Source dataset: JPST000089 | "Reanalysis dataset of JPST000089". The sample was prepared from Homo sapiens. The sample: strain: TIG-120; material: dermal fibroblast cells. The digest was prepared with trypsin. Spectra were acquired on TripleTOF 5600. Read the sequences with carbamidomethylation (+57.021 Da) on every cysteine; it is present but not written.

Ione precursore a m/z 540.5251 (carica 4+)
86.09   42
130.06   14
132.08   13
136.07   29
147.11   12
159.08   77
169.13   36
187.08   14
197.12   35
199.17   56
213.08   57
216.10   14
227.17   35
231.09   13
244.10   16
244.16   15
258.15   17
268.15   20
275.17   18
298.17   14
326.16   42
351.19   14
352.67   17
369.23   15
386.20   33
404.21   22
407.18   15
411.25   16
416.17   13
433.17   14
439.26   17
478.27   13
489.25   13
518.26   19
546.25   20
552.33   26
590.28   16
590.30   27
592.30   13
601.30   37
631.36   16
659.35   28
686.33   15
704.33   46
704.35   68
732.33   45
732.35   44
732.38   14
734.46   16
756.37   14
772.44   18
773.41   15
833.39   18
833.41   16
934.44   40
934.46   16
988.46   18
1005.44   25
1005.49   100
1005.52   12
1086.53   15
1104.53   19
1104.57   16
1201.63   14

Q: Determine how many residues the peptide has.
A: 18 amino acid residues.

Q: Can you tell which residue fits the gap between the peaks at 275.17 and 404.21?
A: Taking the difference yields 129.04, in agreement with glutamate (E), residue mass 129.04.

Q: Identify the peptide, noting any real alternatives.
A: LLPDIYGWPVATENWEQK
Estimated confidence: 99%

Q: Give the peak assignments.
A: 704.33 y5, 934.44 y7, 601.30 y10^2+, 386.20 y3-18, 590.30 y4, 552.33 b5, 404.21 y3, 1104.53 y9, 833.39 y6, 275.17 y2, 439.26 b4, 258.15 y2-17, 352.67 y5^2+, 686.33 y5-18, 1086.53 y9-18, 592.30 y10-18^2+

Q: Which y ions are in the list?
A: y2, y3, y4, y5, y6, y7, y9 and y10.